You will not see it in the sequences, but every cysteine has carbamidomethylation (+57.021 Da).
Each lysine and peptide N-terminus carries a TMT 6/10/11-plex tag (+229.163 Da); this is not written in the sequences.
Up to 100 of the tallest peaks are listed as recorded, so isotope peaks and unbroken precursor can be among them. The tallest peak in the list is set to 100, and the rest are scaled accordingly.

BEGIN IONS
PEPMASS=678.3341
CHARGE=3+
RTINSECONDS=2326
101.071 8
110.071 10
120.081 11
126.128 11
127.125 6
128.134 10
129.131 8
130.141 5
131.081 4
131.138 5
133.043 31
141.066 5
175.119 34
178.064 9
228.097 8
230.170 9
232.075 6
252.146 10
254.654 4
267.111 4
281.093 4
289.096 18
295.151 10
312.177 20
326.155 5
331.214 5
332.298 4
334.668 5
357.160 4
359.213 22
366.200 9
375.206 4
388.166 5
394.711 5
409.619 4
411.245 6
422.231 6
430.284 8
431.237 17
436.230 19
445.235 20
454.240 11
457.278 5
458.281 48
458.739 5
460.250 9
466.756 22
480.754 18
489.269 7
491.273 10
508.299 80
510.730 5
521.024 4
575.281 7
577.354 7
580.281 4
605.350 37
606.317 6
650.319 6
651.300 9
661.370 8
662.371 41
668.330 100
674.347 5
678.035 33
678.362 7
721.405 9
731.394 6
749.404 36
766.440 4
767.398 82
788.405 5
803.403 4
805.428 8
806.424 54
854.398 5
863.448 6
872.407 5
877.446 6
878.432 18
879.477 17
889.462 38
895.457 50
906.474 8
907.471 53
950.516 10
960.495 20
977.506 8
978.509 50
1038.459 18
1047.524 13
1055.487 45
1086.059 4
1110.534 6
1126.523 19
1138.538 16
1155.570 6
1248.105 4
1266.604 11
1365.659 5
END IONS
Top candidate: EVFGSGTACQVCPVHR
Confidence: 0.99
Mods: only the fixed ones | Molecular formula: C83[13C]4H138N25[15N]O26S2 | Calculated mass: 2031.9822 Da | Precursor mass error: -0.8 ppm | Backbone bonds with an ion: 15 of 15 | From protein: Branched-chain-amino-acid aminotransferase (BCAT2, A0ABI8AA92) | Residues: 354-369 | Protein's organism: Felis catus | Residues whose order the peaks leave open: none
Identified fragments: 101.07 = imm(Q), 110.07 = imm(H), 120.08 = imm(F), 126.13 = tag reporter, 127.13 = tag reporter, 128.13 = tag reporter, 129.13 = tag reporter, 130.14 = tag reporter, 131.14 = tag reporter, 133.04 = imm(C(cam)), 175.12 = y1, 230.17 = whole tag, 232.08 = internal AC, 254.65 = y4(2+), 289.10 = internal CQ, 295.15 = y2-NH3, 312.18 = y2, 326.16 = y5-NH3(2+), 331.21 = a1, 334.67 = y5(2+), 357.16 = internal VCP, 359.21 = b1, 388.17 = internal CQV, 411.25 = y3, 430.28 = a2, 458.28 = b2, 491.27 = y4-NH3, 508.30 = y4, 577.35 = a3, 605.35 = b3, 651.30 = y5-NH3, 662.37 = b4, 668.33 = y5, 721.41 = a5, 731.39 = b5-H2O, 749.40 = b5, 767.40 = y6, 806.42 = b6, 878.43 = y7-NH3, 879.48 = a7, 889.46 = b7-H2O, 895.46 = y7, 907.47 = b7, 950.52 = a8, 960.50 = b8-H2O, 978.51 = b8, 1038.46 = y8-NH3, 1055.49 = y8, 1126.52 = y9, 1138.54 = b9, 1266.60 = b10, 1365.66 = b11

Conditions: The sample was obtained from Felis catus. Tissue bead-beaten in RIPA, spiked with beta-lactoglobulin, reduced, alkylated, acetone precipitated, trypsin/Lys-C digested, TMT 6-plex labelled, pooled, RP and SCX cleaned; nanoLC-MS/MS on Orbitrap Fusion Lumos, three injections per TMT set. Recorded for this sample: material: kidney medulla. The sample was digested using trypsin. Instrument | Orbitrap Fusion Lumos.